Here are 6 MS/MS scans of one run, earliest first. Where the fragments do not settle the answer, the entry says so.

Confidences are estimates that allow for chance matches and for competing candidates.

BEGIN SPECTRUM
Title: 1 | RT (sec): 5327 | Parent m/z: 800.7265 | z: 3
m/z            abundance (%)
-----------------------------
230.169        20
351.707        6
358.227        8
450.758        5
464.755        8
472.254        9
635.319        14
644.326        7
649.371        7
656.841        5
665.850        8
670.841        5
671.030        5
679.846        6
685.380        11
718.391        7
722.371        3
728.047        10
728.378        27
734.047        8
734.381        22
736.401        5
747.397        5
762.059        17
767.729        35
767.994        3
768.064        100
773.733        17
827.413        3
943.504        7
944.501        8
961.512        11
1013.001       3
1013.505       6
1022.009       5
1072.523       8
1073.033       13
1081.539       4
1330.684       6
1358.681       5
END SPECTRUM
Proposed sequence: (+229.16)-QTSRPEAGSGS(+79.97)APQSK(+229.16)GDT picked at isotope +1
Assignment confidence: 0.35
Close rivals: (+229.16)-QTSRPEAGSGSAPQS(+79.97)K(+229.16)GDT picked at isotope +1 (confidence 0.30); (+229.16)-QTSRPEAGS(+79.97)GSAPQSK(+229.16)GDT picked at isotope +1 (confidence 0.20)
Too few site-determining ions to place the modification firmly.
Matched peaks, assuming the first:
m/z 649.371: y4
m/z 736.401: y5
m/z 961.512: y7
m/z 358.227: b1
m/z 351.707: b4++
m/z 464.755: b6++
m/z 718.391: y5-H2O
m/z 943.504: y7-H2O
m/z 472.254: y7-H2O++
m/z 685.380: b4-NH3
m/z 635.319: b11-H3PO4++
m/z 670.841: b12-H3PO4++
m/z 767.729: parent-H3PO4+++
m/z 230.169: intact tag
m/z 768.064: parent-H3PO4+++ iso1
m/z 944.501: y7-H2O iso1

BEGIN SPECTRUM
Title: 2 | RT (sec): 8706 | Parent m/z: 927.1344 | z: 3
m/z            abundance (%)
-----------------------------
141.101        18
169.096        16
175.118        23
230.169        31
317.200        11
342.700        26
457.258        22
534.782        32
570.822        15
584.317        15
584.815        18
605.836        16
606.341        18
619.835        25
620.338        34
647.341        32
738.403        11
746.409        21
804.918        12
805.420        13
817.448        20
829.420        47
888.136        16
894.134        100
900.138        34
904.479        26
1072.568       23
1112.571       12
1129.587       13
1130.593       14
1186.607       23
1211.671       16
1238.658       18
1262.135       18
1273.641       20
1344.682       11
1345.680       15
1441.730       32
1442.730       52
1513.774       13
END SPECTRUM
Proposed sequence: (+229.16)-SAS(+79.97)ARAPSEVAPASGGPASAVGSAAVSR picked at isotope +2
Assignment confidence: 0.95
Close rivals: none in contention
Modified residues: a TMT 6/10/11-plex tag on the N-terminus and phosphorylation on S3
Formula: C109[13C]4H191N35[15N]O43P
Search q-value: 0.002
Matched peaks:
m/z 175.118: y1
m/z 647.341: y7
m/z 746.409: y8
m/z 817.448: y9
m/z 904.479: y10
m/z 1072.568: y12
m/z 1129.587: y13
m/z 1186.607: y14
m/z 1273.641: y15
m/z 1344.682: y16
m/z 1441.730: y17
m/z 317.200: b1
m/z 1112.571: y13-NH3
m/z 457.258: b3-H3PO4
m/z 342.700: b5-H3PO4++
m/z 534.782: b9-H3PO4++
m/z 584.317: b10-H3PO4++
m/z 1238.658: b11-H3PO4
m/z 619.835: b11-H3PO4++
m/z 141.101: AP-CO internal
m/z 169.096: AP internal
m/z 230.169: intact tag
m/z 584.815: b10-H3PO4++ iso1
m/z 620.338: b11-H3PO4++ iso1
m/z 1130.593: y13 iso1
m/z 1345.680: y16 iso1
m/z 1442.730: y17 iso1

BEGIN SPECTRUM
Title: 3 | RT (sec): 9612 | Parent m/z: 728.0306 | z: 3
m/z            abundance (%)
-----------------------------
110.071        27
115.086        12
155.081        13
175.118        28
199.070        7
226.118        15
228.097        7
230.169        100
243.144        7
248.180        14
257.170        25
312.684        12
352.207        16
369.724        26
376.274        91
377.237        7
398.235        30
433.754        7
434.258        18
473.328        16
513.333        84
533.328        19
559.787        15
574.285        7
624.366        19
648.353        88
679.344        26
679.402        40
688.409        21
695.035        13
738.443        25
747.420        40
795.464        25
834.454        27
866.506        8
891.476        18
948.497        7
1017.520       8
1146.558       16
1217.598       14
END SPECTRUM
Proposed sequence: (+229.16)-FGVDVSGGS(+79.97)EAAGPQHK(+229.16) picked at isotope +1
Assignment confidence: 0.99
Close rivals: none in contention
Modified residues: a TMT 6/10/11-plex tag on the N-terminus, phosphorylation on S9 and a TMT 6/10/11-plex tag on K17
Formula: C86[13C]8H148N23[15N]2O32P
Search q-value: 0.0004
Matched peaks:
m/z 376.274: y1
m/z 513.333: y2
m/z 257.170: y2++
m/z 738.443: y4
m/z 369.724: y4++
m/z 795.464: y5
m/z 398.235: y5++
m/z 866.506: y6
m/z 433.754: y6++
m/z 377.237: b1
m/z 434.258: b2
m/z 533.328: b3
m/z 648.353: b4
m/z 747.420: b5
m/z 834.454: b6
m/z 891.476: b7
m/z 948.497: b8
m/z 624.366: y3-NH3
m/z 312.684: y3-NH3++
m/z 1017.520: b9-H3PO4
m/z 1146.558: b10-H3PO4
m/z 1217.598: b11-H3PO4
m/z 695.035: parent-H3PO4+++
m/z 155.081: GP internal
m/z 226.118: PQ internal
m/z 110.071: immonium H
m/z 230.169: intact tag

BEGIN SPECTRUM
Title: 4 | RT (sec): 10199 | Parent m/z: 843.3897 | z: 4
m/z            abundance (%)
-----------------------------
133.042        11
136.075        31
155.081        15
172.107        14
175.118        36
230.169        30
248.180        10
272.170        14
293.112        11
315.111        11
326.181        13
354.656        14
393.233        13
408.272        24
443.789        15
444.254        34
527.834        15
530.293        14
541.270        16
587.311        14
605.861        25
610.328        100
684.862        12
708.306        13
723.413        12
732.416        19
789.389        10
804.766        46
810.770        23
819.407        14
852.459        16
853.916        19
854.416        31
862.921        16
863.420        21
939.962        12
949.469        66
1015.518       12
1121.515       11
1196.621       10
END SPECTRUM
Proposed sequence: (+229.16)-YHGPLAAQEAM(+15.99)GTESPGPGC(+57.02)YELPS(+79.97)PTAR picked at isotope +1
Assignment confidence: 0.85
Close rivals: other (confidence 0.15)
Modified residues: a TMT 6/10/11-plex tag on the N-terminus, oxidation on M11, carbamidomethylation on C20 and phosphorylation on S25
Formula: C139[13C]4H219N37[15N]O50PS2
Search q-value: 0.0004
Matched peaks:
m/z 175.118: y1
m/z 444.254: y4
m/z 708.306: y6
m/z 354.656: y6++
m/z 393.233: b1
m/z 530.293: b2
m/z 587.311: b3
m/z 1196.621: b9
m/z 610.328: y6-H3PO4
m/z 723.413: y7-H3PO4
m/z 852.459: y8-H3PO4
m/z 1015.518: y9-H3PO4
m/z 315.111: PGC(+57.02) internal
m/z 133.042: immonium C(cam)
m/z 136.075: immonium Y
m/z 230.169: intact tag

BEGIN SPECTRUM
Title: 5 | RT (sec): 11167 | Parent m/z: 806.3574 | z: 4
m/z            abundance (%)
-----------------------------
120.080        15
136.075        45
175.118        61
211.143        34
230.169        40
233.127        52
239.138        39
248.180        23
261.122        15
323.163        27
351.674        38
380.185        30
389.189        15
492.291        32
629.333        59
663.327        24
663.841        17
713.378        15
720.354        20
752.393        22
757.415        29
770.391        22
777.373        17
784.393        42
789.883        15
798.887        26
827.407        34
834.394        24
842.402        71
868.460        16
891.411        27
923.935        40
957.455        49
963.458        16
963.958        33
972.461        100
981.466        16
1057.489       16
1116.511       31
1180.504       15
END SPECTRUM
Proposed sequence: (+229.16)-M(+15.99)AGGTGGGGSSDPYSGGSS(+79.97)LRGTDYEAFVR picked at isotope +1
Assignment confidence: 0.65
Close rivals: (+229.16)-M(+15.99)AGGTGGGGSSDPYSGGS(+79.97)SLRGTDYEAFVR picked at isotope +1 (confidence 0.30)
Too few site-determining ions to place the modification firmly.
Matched peaks, assuming the first:
m/z 175.118: y1
m/z 492.291: y4
m/z 784.393: y6
m/z 1057.489: y9
m/z 663.841: y11++
m/z 663.327: b5
m/z 720.354: b6
m/z 777.373: b7
m/z 834.394: b8
m/z 891.411: b9
m/z 1180.504: b12
m/z 798.887: y15-H3PO4++
m/z 842.402: y16-H3PO4++
m/z 923.935: y17-H3PO4++
m/z 972.461: y18-H3PO4++
m/z 713.378: b7-CH4SO
m/z 770.391: b8-CH4SO
m/z 1116.511: b12-CH4SO
m/z 233.127: PY-CO internal
m/z 261.122: PY internal
m/z 120.080: immonium F
m/z 136.075: immonium Y
m/z 230.169: intact tag

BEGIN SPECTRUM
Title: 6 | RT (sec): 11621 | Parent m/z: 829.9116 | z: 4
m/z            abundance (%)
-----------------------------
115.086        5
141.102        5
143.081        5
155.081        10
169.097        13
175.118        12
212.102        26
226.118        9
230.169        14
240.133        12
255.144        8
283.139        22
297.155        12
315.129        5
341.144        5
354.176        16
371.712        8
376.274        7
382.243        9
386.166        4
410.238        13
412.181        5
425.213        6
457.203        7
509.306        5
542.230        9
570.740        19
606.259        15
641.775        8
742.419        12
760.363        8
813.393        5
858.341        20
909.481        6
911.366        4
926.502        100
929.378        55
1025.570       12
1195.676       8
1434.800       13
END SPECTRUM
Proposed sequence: (+229.16)-TS(+79.97)TSGDAPGGAAAAGGEAAAPAAGLVPSPQQLTR picked at isotope +2
Assignment confidence: 0.25
Close rivals: (+229.16)-TSTS(+79.97)GDAPGGAAAAGGEAAAPAAGLVPSPQQLTR picked at isotope +2 (confidence 0.20); (+229.16)-TST(+79.97)SGDAPGGAAAAGGEAAAPAAGLVPSPQQLTR picked at isotope +2 (confidence 0.10); other (confidence 0.45)
Too few site-determining ions to place the modification firmly.
Matched peaks, assuming the first:
m/z 175.118: y1
m/z 742.419: y6
m/z 371.712: y6++
m/z 926.502: y8
m/z 1025.570: y9
m/z 1195.676: y11
m/z 1434.800: y14
m/z 858.341: b6
m/z 929.378: b7
m/z 909.481: y8-NH3
m/z 760.363: b6-H3PO4
m/z 911.366: b7-H2O
m/z 115.086: AA-CO internal
m/z 141.102: AP-CO internal
m/z 143.081: AA internal
m/z 155.081: PG internal
m/z 169.097: AP internal
m/z 212.102: PGG internal
m/z 226.118: PQ internal
m/z 240.133: AAP internal
m/z 283.139: APGG internal
m/z 297.155: PAAG internal
m/z 315.129: AGGE internal
m/z 341.144: GDAP internal
m/z 354.176: PQQ internal
m/z 410.238: PAAGL internal
m/z 425.213: PGGAAA internal
m/z 509.306: PAAGLV internal
m/z 230.169: intact tag

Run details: The sample was obtained from Chlamydomonas reinhardtii. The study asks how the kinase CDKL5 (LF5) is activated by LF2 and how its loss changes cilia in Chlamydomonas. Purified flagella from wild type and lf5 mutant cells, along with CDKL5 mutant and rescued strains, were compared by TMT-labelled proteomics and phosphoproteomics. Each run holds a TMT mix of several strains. Sample details: method: TMT 6-plex, Q Exactive Plus. Peptides were produced with trypsin as the protease. For these spectra the fragmentation method was HCD.